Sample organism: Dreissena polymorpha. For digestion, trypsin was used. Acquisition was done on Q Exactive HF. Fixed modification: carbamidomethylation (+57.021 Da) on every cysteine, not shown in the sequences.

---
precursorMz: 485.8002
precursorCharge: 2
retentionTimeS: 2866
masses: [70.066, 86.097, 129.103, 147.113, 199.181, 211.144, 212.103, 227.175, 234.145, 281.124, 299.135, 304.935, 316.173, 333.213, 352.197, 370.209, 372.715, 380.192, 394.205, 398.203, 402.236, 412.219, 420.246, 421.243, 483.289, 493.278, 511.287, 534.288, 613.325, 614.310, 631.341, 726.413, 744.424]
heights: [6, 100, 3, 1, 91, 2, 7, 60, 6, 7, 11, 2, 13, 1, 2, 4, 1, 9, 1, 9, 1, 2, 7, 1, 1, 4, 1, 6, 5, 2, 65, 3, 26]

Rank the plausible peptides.
LIIPNSVSK (0.99)

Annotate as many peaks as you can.
147.11  y1
234.15  y2
333.21  y3
420.25  y4
534.29  y5
631.34  y6
316.17  y6²⁺
744.42  y7
372.72  y7²⁺
227.18  b2
129.10  y1-H2O
402.24  y4-H2O
613.33  y6-H2O
614.31  y6-NH3
726.41  y7-H2O
199.18  a2
211.14  int IP
212.10  int PN
281.12  int PNS-H2O
299.14  int PNS
398.20  int PNSV
412.22  int IPNS
70.07  Imm-P
86.10  Imm-L/I

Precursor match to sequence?
The m/z should be 485.8002 in theory, so the error is 0.0 ppm.